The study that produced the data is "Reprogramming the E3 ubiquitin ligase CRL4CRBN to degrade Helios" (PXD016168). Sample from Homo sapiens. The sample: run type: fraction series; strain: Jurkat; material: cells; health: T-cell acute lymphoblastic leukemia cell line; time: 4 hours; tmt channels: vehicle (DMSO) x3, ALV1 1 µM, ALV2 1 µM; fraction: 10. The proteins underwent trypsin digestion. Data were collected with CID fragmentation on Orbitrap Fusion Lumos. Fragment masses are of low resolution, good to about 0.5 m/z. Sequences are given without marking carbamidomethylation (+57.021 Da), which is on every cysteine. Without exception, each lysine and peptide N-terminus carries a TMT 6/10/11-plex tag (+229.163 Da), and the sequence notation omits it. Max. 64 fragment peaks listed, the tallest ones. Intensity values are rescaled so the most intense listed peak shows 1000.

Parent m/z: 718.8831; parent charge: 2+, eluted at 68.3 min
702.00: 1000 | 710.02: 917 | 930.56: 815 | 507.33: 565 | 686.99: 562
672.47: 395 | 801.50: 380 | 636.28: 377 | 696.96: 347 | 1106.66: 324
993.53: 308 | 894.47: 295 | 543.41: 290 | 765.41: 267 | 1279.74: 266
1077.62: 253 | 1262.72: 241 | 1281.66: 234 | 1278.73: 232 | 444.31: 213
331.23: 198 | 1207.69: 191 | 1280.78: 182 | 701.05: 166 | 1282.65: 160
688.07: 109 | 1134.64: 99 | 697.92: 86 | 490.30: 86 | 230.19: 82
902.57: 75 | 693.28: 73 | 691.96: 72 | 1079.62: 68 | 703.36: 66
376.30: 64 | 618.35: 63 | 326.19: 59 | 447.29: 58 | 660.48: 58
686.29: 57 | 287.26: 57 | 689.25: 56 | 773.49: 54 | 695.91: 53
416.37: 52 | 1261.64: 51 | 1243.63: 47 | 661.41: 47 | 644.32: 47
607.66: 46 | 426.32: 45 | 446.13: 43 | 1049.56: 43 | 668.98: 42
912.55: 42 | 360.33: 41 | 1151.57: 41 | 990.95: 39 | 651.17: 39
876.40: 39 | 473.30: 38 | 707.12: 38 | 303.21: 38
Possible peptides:
* TLVEEEFGQR (99%)
Mods: only the fixed ones
Molecular formula: C60[13C]4H102N15[15N]O21
Calculated mass: 1435.7510 Da
Precursor mass error: +0.5 ppm
Intensity explained: 56%
Backbone bonds with an ion: 9 of 9
Protein: U4/U6.U5 tri-snRNP-associated protein 1 (SART1, O43290)
Species: Homo sapiens
Peptide ends: one end was not made by the enzyme
Order taken from the database: none
Peak annotations:
360.33: y3
507.33: y4
636.28: y5
765.41: y6
894.47: y7
993.53: y8
1106.66: y9
331.23: b1
444.31: b2
543.41: b3
672.47: b4
801.50: b5
930.56: b6
1077.62: b7
1134.64: b8
1262.72: b9
490.30: y4-NH3
618.35: y5-H2O
876.40: y7-H2O
426.32: b2-H2O
912.55: b6-H2O
416.37: a2
773.49: a5
902.57: a6
710.02: precursor-H2O^2